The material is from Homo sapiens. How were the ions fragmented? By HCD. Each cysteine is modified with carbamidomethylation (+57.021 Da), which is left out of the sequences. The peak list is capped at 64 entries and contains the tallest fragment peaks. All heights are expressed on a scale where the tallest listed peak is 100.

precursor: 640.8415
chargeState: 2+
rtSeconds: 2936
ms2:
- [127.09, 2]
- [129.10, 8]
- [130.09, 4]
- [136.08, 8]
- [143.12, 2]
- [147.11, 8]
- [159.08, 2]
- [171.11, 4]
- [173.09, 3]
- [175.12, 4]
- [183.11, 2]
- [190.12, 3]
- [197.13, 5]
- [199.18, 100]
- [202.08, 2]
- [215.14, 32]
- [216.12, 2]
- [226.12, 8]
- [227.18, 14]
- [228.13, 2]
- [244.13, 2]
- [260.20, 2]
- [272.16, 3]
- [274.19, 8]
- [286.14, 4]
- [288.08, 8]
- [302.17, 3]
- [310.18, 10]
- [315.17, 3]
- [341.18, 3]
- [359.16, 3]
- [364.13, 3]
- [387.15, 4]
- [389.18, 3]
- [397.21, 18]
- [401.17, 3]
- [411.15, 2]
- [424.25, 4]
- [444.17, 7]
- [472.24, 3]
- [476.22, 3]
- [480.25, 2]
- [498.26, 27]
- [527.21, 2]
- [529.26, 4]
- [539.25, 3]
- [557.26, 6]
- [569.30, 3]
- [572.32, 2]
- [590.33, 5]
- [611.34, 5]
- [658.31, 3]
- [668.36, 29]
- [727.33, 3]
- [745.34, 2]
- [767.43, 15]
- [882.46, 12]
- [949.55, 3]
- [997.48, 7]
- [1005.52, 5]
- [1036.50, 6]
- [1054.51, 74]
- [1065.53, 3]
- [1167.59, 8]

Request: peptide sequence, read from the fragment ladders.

The precursor has m/z 640.8415 and charge 2+, which gives a neutral mass of 1279.668 Da.

y series from the C-terminal end, starting value H2O + H+ (19.018):
y1 147.11: +128.09 = K
y2 310.18: +163.07 = Y
y3 397.21: +87.03 = S
y4 498.26: +101.05 = T
y5 611.34: +113.08 = L/I
y6 668.36: +57.02 = G
y7 767.43: +99.07 = V
y8 882.46: +115.03 = D
y9 997.48: +115.02 = D
y10 1054.51: +57.03 = G
y11 1167.59: +113.08 = L/I
From the last y ion to the whole peptide (MH+): 113.09 = L/I

The matched peptide reads LIGDDVGLTSYK and has a calculated mass of 1279.666 Da. The ladders do not distinguish L from I.

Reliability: very strong, 99%
Peak assignments: [(129.10, "y1-H2O"), (130.09, "y1-NH3"), (136.08, "imm(Y)"), (143.12, "internal IG-CO"), (147.11, "y1"), (171.11, "internal IG"), (197.13, "internal LT-H2O"), (199.18, "a2"), (215.14, "internal LT"), (227.18, "b2"), (272.16, "internal GLT"), (286.14, "internal IGD"), (288.08, "internal GDD"), (302.17, "internal LTS"), (310.18, "y2"), (387.15, "internal GDDV"), (397.21, "y3"), (401.17, "internal IGDD"), (480.25, "y4-H2O"), (498.26, "y4"), (611.34, "y5"), (668.36, "y6"), (767.43, "y7"), (882.46, "y8"), (997.48, "y9"), (1036.50, "y10-H2O"), (1054.51, "y10"), (1167.59, "y11")]